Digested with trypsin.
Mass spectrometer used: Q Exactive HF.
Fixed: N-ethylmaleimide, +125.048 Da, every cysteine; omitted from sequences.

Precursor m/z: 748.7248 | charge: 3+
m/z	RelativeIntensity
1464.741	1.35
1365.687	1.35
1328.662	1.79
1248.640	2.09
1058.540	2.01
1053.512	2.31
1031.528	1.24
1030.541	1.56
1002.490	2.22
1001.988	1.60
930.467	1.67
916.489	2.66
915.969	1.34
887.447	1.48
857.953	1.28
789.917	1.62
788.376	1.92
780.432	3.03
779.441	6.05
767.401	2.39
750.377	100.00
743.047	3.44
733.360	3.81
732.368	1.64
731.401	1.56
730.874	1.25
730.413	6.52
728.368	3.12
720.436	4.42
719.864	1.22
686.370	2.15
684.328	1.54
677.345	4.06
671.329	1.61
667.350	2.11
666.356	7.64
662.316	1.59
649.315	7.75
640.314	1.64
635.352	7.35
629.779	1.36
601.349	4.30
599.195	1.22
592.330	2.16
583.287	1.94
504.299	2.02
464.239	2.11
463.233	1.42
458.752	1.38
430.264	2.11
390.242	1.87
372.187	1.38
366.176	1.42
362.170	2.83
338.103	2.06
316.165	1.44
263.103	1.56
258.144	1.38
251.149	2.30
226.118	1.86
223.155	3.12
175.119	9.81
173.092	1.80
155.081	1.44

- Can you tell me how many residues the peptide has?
  The peptide is 19 residues long.

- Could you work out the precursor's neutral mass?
  The value is 2243.153 Da, the product of (m/z − 1.00728) and 3.

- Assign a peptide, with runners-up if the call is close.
  TANKDHLVTAYNHLFESKR
Match probability: 0.99

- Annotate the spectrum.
  b(2)-H2O	155.081
b(2)	173.092
y(1)	175.119
int. DHL	366.176
y(3)	390.242
y(7)^2+	458.752
y(5)	666.356
b(13)^2+	733.360
parent-NH3^3+	743.047
y(6)	779.441
y(14)^2+	857.953
y(8)	1030.541
b(12)	1328.662
y(11)	1365.687

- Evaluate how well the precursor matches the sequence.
  Error +3.5 ppm vs. calculated m/z 748.7222.

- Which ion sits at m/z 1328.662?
  Identity of m/z 1328.662: b(12) - the first 12 residues (TANKDHLVTAYN), charge 1+.

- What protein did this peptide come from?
  peptidylprolyl isomerase (Fkbp3, A0A8I6AGJ8), residues 53 to 71.

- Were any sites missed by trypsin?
  The enzyme failed to cut after K4 and K18, giving a count of 2.